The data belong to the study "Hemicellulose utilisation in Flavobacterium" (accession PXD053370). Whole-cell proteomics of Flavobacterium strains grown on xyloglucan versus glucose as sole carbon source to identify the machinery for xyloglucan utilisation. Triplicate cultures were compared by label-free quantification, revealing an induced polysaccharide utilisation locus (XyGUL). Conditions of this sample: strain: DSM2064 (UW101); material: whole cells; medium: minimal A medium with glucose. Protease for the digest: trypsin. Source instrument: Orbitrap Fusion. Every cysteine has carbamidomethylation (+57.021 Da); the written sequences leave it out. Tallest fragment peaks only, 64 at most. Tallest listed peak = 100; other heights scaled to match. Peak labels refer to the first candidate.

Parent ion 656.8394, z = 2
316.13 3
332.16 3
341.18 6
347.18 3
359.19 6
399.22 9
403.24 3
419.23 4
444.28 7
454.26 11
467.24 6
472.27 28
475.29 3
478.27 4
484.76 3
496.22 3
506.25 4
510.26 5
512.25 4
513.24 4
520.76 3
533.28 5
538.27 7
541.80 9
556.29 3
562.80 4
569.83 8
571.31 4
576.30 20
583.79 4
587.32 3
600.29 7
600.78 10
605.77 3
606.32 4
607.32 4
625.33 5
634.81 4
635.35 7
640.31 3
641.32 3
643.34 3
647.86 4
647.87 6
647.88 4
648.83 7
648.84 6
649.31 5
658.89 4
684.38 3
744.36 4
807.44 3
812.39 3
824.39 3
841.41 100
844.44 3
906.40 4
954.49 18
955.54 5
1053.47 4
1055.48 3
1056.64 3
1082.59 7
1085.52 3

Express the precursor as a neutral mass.
By the relation M = (m/z − 1.00728) × 2, M is 1311.664 Da.

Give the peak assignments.
| m/z | ion |
|---|---|
| 332.16 | PSF internal |
| 341.18 | b3-H2O |
| 359.19 | b3 |
| 444.28 | a4 |
| 454.26 | b4-H2O |
| 472.27 | b4 |
| 510.26 | y4 |
| 533.28 | y9-NH3²⁺ |
| 541.80 | y9²⁺ |
| 583.79 | b10²⁺ |
| 606.32 | y10²⁺ |
| 640.31 | y5-NH3 |
| 744.36 | y6 |
| 824.39 | y7-NH3 |
| 841.41 | y7 |
| 954.49 | y8 |
| 1082.59 | y9 |

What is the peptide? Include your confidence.
TEKLPSFYAEK (99%)

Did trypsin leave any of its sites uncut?
1 left uncut: after K3.

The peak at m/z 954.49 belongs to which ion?
The peak at m/z 954.49 is assigned to y8, which represents the last 8 residues (LPSFYAEK), charge 1+.